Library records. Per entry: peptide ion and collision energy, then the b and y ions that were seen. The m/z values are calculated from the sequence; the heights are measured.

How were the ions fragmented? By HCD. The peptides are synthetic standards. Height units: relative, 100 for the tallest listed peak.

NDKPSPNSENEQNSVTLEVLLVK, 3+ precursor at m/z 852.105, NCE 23
147.113 28 y1
246.181 11 y2
358.172 12 b3
359.265 21 y3
472.349 14 y4
542.257 18 b5
571.418 10 y5
606.760 11 b11^2+
700.460 21 y6
727.811 14 b13^2+
771.327 27 b14^2+
813.544 25 y7
914.592 100 y8
969.427 13 b9
992.448 11 b18^2+
1013.661 31 y9
1083.470 9 b10
1099.071 9 y20^2+
1100.693 28 y10
1155.066 10 b21^2+
1212.513 9 b11
1214.735 27 y11

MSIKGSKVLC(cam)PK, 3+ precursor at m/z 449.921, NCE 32
147.113 15 y1
219.080 16 b2
244.166 97 y2
259.144 1 y4^2+
308.678 2 y5^2+
332.164 1 b3
366.707 1 b7^2+
372.725 2 y6^2+
404.196 39 y3
444.752 14 y8^2+
460.259 2 b4
508.800 88 y9^2+
517.280 57 y4
565.342 24 y10^2+
604.312 4 b6
608.858 100 y11^2+
616.349 32 y5
732.407 8 b7
744.444 6 y6
831.476 9 y7
888.497 50 y8
1016.592 18 y9

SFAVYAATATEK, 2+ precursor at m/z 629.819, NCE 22
147.113 2 y1
235.108 51 b2
276.155 2 y2
306.145 93 b3
346.185 1 y7^2+
405.213 45 b4
427.716 4 y8^2+
448.240 6 y4
477.251 2 y9^2+
512.769 5 y10^2+
549.288 13 y5
568.277 10 b5
586.303 1 y11^2+
620.325 28 y6
639.314 5 b6
691.362 41 y7
710.351 3 b7
811.398 1 b8
854.425 100 y8
953.494 26 y9
983.483 1 b10
1024.531 37 y10

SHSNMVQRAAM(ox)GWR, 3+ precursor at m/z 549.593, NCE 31
175.119 6 y1
225.098 69 b2
312.130 6 b3
418.220 1 y3
426.173 1 b4
432.219 1 y7^2+
470.725 1 b8^2+
496.248 2 y8^2+
541.762 1 b10^2+
545.782 4 y9^2+
557.214 2 b5
611.303 4 y10^2+
656.282 1 b6
668.324 21 y11^2+
707.329 1 y6
711.840 100 y12^2+
780.370 1 y13^2+

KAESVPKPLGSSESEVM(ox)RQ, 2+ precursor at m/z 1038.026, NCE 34
147.076 6 y1
200.139 12 b2
303.178 6 y2
329.182 25 b3
416.214 17 b4
515.282 100 b5
549.281 6 y4
668.314 17 y12^2+
732.362 6 y13^2+
740.430 15 b7
765.356 9 y6
780.888 16 y14^2+
830.422 5 y15^2+
950.567 6 b9
973.978 9 y18^2+
981.431 4 y8
1125.484 13 y10
1335.621 30 y12
1560.769 17 y14